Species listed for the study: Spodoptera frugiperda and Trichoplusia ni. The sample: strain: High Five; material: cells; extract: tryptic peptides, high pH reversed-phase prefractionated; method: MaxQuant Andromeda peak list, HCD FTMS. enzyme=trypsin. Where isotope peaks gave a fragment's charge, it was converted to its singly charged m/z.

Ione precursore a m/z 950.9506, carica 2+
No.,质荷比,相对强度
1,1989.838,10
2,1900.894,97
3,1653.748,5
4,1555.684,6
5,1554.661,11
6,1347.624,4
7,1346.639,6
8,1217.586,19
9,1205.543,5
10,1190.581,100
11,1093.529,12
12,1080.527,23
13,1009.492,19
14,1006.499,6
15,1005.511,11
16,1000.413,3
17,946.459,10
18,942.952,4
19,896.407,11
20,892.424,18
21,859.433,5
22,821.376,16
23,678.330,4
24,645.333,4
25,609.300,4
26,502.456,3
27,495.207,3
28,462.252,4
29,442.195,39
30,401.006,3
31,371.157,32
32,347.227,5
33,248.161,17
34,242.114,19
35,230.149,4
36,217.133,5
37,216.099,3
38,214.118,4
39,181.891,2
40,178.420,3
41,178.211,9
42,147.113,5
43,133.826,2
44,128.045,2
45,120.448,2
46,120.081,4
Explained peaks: 147.11 [y1], 248.16 [y2], 347.23 [y3], 462.25 [y4], 678.33 [y6], 896.41 [y8], 1009.49 [y9], 1080.53 [y10], 1217.59 [y11], 609.30 [y11++], 1346.64 [y12], 242.11 [b3], 371.16 [b4], 442.20 [b5], 821.38 [b8], 892.42 [b9], 1005.51 [b10], 1554.66 [b15], 1653.75 [b16], 230.15 [y2-H2O], 214.12 [a3], 1900.89 [precursor]
Leading candidate: [+27.9949]-GGVEALEHALSMESDVTK
Confidence: 0.90
Modified residues: formylation on the N-terminus
Formula: C79H129N21O31S
Calculated mass: 1899.8884 Da
Precursor error: -0.9 ppm
Protein: Ferritin heavy chain (Fer1HCH, A0A7E5WTY7)
Protein positions: 124-141
Stretches of unproven order: G1-V3, S11-M12, E13-S14